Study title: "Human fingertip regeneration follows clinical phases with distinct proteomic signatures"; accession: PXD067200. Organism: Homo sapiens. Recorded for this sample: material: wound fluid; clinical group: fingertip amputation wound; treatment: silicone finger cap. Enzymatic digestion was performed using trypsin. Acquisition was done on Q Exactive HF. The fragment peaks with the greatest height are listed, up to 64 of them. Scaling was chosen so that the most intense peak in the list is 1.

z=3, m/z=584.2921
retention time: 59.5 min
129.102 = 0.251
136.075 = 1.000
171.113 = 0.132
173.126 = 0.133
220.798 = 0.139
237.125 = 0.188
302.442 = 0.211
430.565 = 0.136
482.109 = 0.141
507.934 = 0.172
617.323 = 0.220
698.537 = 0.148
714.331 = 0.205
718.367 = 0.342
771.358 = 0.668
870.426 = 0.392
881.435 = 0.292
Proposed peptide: [Acetyl]-LRTEGDGVYTLNNEK
Chance of being right: 0.35
Observed mass: 1749.854 Da
Peak assignments:
y1-H2O 129.102
imm(Y) 136.075
y5 617.323
b6 714.331
y6 718.367
b7 771.358
b8 870.426
y7 881.435